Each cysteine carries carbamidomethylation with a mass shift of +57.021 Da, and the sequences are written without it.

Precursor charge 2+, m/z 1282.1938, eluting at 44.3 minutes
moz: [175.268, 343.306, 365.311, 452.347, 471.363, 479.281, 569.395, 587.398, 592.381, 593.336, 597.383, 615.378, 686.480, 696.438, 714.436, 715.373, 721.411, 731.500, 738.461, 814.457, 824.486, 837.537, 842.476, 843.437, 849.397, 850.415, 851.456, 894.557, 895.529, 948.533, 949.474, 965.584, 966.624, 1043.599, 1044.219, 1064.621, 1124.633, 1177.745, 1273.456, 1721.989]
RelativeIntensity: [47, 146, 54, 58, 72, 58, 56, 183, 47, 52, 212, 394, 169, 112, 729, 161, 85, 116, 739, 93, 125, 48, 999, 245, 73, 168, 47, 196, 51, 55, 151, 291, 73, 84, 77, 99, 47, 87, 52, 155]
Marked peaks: {"1064.621": "y11", "1721.989": "y17", "1043.599": "y20++ +HVQ", "721.411": "y7-NH3", "948.533": "y10-NH3"}
Putative peptide: ATFASHVQPGQYVLVAGVPGLQPAR
Confidence in the match: uncertain, 60%

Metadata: Sample details: run type: standard. Frag. method: HCD. These are synthetic peptides, not a digest.